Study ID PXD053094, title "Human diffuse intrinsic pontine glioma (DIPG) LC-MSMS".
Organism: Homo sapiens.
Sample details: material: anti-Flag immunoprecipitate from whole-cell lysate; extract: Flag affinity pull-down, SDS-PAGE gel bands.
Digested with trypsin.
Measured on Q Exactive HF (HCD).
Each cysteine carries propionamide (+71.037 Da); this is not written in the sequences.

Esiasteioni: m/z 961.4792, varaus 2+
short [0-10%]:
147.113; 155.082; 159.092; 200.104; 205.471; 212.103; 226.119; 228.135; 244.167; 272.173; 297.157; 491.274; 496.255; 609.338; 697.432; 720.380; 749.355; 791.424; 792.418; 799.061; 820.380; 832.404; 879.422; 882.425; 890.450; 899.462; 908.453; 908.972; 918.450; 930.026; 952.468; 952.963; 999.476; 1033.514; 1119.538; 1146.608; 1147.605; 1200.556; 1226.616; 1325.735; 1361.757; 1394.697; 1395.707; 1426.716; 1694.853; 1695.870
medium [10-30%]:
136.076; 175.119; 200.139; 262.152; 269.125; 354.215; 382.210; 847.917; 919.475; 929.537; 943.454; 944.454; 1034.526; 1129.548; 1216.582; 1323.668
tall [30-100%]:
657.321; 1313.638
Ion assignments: y_12 = 1313.638, y_12^2+ = 657.321, int(PGN) = 269.125, y_1 = 175.119, b_4 = 382.210, y_11 = 1216.582, y_16^2+ = 847.917, a_4 = 354.215, a_2 = 200.139, b_6 = 609.338, precursor-NH3^2+ = 952.963, y_7 = 820.380, y_16 isotope = 1695.870, y_16 = 1694.853, precursor-H2O^2+ = 952.468, y_13 = 1426.716, y_6 = 749.355, int(PG) = 155.082, b_5 = 496.255, b_2 = 228.135, y_10 = 1119.538
Peptide: NLPGNLPPAEVATTNEER (confidence 90%)
Mass error: -5.3 ppm
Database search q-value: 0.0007
Protein: Little elongation complex subunit 1 (ICE1, Q9Y2F5)
Position in protein: 1870-1887
Organism: Homo sapiens
Observed mass: 1920.944 Da